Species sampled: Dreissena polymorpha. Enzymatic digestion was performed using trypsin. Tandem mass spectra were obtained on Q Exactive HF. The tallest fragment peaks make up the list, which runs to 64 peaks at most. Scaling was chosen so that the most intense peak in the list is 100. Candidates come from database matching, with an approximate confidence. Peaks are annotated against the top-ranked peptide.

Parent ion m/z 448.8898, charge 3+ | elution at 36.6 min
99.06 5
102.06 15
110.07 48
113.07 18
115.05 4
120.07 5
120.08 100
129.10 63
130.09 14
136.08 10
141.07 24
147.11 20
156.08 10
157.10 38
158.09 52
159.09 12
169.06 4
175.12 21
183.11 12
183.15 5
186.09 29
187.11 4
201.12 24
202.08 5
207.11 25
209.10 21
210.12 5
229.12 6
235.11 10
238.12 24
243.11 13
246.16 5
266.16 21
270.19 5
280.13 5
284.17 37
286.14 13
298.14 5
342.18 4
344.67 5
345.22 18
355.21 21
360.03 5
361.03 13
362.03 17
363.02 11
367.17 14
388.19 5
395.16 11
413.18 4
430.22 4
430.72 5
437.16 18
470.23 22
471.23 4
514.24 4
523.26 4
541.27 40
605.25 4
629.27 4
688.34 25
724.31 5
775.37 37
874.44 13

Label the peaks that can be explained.
147.11 y1
284.17 y2
355.21 y3
470.23 y4
541.27 y5
688.34 y6
344.67 y6++
775.37 y7
388.19 y7++
874.44 y8
186.09 b2
243.11 b3
342.18 b4
471.23 b5
129.10 y1-H2O
130.09 y1-NH3
266.16 y2-H2O
523.26 y5-H2O
169.06 b2-NH3
158.09 a2
157.10 internal-GV
187.11 internal-VS
201.12 internal-VE-CO
207.11 internal-SF-CO
209.10 internal-AH
229.12 internal-VE
235.11 internal-SF
286.14 internal-GVE
395.16 internal-ADAH
102.06 immonium E
110.07 immonium H
120.08 immonium F

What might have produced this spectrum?
1. NAGVEVSFADAHK 99%

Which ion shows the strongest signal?
Peak at m/z 120.08, assigned immonium F: the immonium ion of phenylalanine.

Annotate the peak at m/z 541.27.
Peak m/z 541.27 -> y5: the last 5 residues (ADAHK), charge 1+.